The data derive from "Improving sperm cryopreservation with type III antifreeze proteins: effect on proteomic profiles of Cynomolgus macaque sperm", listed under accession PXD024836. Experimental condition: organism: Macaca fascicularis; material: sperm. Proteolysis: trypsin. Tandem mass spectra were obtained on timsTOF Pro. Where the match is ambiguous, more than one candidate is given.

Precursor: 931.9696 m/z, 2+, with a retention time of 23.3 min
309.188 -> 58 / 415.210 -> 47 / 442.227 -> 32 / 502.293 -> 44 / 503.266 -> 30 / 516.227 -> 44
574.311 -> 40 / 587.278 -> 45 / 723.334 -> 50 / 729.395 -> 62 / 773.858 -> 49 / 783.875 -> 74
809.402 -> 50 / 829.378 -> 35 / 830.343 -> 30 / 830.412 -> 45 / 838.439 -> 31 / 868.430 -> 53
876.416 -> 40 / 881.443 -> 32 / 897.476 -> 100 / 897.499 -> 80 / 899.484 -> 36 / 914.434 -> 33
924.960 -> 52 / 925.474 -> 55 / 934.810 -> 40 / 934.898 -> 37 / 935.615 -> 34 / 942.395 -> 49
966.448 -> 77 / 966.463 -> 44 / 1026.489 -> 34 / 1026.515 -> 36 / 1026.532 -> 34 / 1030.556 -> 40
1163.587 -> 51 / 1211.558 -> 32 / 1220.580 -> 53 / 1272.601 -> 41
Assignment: ALLSGGGSGHEPAHAGFIGK (fairly confident)
Modified residues: none
Calculated monoisotopic mass: 1861.9435 Da
Precursor error: -10.1 ppm
Matched intensity: 17%
Bond coverage: 5 of 19
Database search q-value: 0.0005
Termini: one end was not made by the enzyme
Order not fixed by the main ion series: A1-G9, P12-A13, H14-I18, G19-K20
Fragment assignments: 897.499 = y(9), 729.395 = y(7), 1163.587 = y(11), 830.412 = b(18)++, 966.463 = b(11), 1026.532 = y(10)